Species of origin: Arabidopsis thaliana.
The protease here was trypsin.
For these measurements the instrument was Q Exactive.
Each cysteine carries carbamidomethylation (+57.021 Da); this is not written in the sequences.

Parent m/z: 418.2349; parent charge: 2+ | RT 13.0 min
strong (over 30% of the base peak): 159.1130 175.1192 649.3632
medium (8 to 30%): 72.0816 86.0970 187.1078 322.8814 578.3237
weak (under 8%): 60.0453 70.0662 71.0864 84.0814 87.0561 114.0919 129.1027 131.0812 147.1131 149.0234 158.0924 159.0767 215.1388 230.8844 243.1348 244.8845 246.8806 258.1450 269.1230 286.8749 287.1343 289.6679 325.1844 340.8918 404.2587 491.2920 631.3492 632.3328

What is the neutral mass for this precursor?
834.455 Da, calculated as (m/z − 1.00728) × 2.

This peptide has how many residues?
Peptide length = 8 residues.

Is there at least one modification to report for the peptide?
The answer is no.

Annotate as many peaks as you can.
* 175.12 = y1 +R
* 404.26 = y3 +TK
* 491.29 = y4 +S
* 578.32 = y5 +S
* 289.67 = y5^2
* 649.36 = y6 +A
* 325.18 = y6^2
* 187.11 = b2 +SV
* 258.15 = b3 +A
* 158.09 = y1-NH3
* 631.35 = y6-H2O
* 632.33 = y6-NH3
* 60.05 = a1
* 159.11 = a2
* 131.08 = int. AS-CO
* 159.08 = int. AS
* 72.08 = imm V
* 84.08 = imm K-NH3

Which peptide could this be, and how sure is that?
SVASSTKR [0.99]

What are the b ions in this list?
b2 and b3.